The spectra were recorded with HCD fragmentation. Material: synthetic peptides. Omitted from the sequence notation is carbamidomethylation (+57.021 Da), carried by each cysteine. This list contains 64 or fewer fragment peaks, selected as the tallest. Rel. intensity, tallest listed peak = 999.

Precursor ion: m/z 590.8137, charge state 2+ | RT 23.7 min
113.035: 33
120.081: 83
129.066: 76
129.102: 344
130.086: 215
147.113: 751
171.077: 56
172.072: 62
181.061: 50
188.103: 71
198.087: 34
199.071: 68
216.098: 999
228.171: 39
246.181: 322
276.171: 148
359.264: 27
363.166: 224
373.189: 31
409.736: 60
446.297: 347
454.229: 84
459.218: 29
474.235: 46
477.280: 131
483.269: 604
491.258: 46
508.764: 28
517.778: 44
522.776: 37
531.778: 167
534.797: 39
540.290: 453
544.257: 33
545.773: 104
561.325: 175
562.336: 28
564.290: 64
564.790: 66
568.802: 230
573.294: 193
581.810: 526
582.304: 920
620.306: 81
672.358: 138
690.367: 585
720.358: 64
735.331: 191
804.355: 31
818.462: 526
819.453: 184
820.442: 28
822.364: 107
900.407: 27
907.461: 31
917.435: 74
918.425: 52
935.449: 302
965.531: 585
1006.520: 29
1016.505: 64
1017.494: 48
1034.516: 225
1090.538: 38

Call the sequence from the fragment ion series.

The precursor has m/z 590.8137 and charge 2+, which gives a neutral mass of 1179.613 Da.

y series from the C-terminal end, starting value H2O + H+ (19.018):
y1 147.113: +128.095 = K
y2 246.181: +99.068 = V
y3 359.264: +113.083 = L/I
y4 446.297: +87.033 = S
y5 561.325: +115.028 = D
y6 690.367: +129.042 = E
y7 818.462: +128.095 = K
y8 965.531: +147.069 = F
Step from the last y ion to MH+: 215.09 = a gap (could be N + T, or Q + S, in either order)

Starting from a proton (1.007), the b series reads from the N-terminus:
b2 216.098: +215.091 = a gap (could be N + T, or Q + S, in either order)
b3 363.166: +147.068 = F
b4 491.258: +128.092 = K
b5 620.306: +129.048 = E
b6 735.331: +115.025 = D
b7 822.364: +87.033 = S
b8 935.449: +113.085 = L/I
b9 1034.516: +99.067 = V
Last b ion to MH+ minus water: 128.09 = K

The steps fix <gap 215.091>FKEDSLVK, where a mass stands for residues that they leave open. I and L are not distinguished.

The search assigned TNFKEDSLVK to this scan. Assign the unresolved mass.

TN weighs 215.091, for the gap of 215.091.
Total: 1179.614 Da calculated, 1179.613 Da from the precursor.

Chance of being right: 99%
Matched peaks: {"y1": 147.11, "y2": 246.18, "y3": 359.26, "y4": 446.30, "y5": 561.33, "y6": 690.37, "y7": 818.46, "y7++": 409.74, "y8": 965.53, "y8++": 483.27, "y9++": 540.29, "b2": 216.10, "b3": 363.17, "b4": 491.26, "b5": 620.31, "b6": 735.33, "b7": 822.36, "b8": 935.45, "b9": 1034.52, "y1-H2O": 129.10, "y1-NH3": 130.09, "y2-H2O": 228.17, "y6-H2O": 672.36, "y9-NH3++": 531.78, "b2-H2O": 198.09, "b2-NH3": 199.07, "b4-NH3": 474.24, "b7-H2O": 804.36, "b8-H2O": 917.44, "b8-NH3": 918.43, "b8-H2O++": 459.22, "b9-H2O": 1016.51, "b9-NH3": 1017.49, "a2": 188.10, "a9": 1006.52, "p-H2O++": 581.81, "p-NH3++": 582.30, "internal FK": 276.17, "immonium F": 120.08}